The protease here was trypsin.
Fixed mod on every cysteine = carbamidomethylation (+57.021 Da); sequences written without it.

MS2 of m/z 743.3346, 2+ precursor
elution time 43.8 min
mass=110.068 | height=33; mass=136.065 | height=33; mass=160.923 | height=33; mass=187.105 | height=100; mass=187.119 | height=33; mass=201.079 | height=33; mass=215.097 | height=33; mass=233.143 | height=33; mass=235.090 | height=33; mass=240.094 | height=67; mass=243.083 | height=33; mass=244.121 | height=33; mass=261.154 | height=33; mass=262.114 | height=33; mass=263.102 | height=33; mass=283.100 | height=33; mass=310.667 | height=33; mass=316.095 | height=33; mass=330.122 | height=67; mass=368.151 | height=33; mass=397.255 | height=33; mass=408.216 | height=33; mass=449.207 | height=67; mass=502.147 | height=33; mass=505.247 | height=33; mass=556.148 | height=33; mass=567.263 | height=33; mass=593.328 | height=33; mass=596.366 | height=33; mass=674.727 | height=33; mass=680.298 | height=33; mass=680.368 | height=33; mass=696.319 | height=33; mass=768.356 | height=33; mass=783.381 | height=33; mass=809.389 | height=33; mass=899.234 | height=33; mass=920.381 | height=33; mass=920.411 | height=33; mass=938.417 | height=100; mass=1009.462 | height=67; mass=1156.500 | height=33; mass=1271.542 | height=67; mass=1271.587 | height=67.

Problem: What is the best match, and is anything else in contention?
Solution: DVDFAEESANFNK
How sure: 99%

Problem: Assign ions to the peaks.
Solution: 261.154 (y2), 408.216 (y3), 809.389 (y7), 938.417 (y8), 1009.462 (y9), 1156.500 (y10), 1271.542 (y11), 330.122 (b3), 505.247 (y4-17), 920.411 (y8-18), 187.105 (a2)

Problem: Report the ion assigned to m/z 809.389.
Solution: The peak at m/z 809.389 is the ion y7, which here means the last 7 residues (ESANFNK), charge 1+.

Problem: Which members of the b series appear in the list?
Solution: b3.